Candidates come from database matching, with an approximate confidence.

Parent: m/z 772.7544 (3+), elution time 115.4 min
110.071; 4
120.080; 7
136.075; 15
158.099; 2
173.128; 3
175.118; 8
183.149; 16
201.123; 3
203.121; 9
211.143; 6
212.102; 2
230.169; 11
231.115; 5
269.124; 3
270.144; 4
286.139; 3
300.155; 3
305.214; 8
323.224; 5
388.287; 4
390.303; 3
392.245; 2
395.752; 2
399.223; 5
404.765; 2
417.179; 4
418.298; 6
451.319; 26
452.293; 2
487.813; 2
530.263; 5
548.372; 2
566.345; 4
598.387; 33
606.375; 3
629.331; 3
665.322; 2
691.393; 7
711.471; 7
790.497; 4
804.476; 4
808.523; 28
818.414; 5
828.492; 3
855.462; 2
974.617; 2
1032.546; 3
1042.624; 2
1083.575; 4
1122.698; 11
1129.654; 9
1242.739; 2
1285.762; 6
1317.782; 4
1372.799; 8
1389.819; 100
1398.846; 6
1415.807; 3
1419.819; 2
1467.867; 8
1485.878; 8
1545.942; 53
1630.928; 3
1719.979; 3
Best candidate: MVADLVENSYSISVPIFK(+304.21) (fairly confident)
Modifications: a TMTpro tag on K18 | Chemical formula: C100[13C]7H171N21[15N]2O31S | Calculated monoisotopic mass: 2315.2408 Da | Matched intensity: 31% | Backbone bonds with an ion: 8 of 17 | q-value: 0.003 | Protein match: Vigilin (Hdlbp, Q8VDJ3) | Organism: Mus musculus
Marked peaks: 120.080 = Imm-F, 136.075 = Imm-Y, 203.121 = a2, 231.115 = b2, 286.139 = internal-VAD, 300.155 = internal-ADL, 305.214 = tag ion, 399.223 = internal-VADL, 404.765 = y4++, 417.179 = b4, 451.319 = y1, 530.263 = b5, 598.387 = y2, 629.331 = b6, 711.471 = y3, 808.523 = y4

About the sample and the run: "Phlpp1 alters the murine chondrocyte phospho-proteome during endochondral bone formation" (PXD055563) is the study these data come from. organism=Mus musculus. The sample: material: chondrocytes; extract: total protein (unenriched); fraction: 10. Proteins were proteolysed with trypsin. Data were collected on Orbitrap Fusion Lumos.